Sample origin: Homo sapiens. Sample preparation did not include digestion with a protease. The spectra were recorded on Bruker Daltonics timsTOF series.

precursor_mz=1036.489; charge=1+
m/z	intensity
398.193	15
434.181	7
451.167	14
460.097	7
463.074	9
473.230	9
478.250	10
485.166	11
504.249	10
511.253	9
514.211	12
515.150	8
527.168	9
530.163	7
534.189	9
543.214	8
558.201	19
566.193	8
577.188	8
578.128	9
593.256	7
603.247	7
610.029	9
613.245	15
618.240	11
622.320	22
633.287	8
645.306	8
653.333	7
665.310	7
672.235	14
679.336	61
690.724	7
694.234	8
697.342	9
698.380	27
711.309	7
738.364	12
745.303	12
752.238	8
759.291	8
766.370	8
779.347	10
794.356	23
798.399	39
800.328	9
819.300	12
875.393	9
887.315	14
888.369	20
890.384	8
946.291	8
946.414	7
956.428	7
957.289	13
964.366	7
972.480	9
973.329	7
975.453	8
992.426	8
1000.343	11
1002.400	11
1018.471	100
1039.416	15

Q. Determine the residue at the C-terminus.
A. Y (tyrosine).

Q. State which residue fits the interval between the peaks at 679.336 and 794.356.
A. Measured gap 115.020 versus residue mass 115.027: a match to aspartate (D).

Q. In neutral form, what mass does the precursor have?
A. Neutral mass = 1 × (m/z − 1.00728) = 1035.482 Da.

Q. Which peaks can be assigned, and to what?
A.
622.320 y6
679.336 y7 +G
794.356 y8 +D
697.342 b7
798.399 b8 +T
890.384 y9-NH3
1018.471 prec-H2O

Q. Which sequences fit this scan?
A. ELDGPKGTGY (firm)

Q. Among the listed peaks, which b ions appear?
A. b7 and b8.

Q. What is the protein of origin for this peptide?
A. Signal transducer and activator of transcription 1-alpha/beta (STAT1, P42224), residues 692 to 701.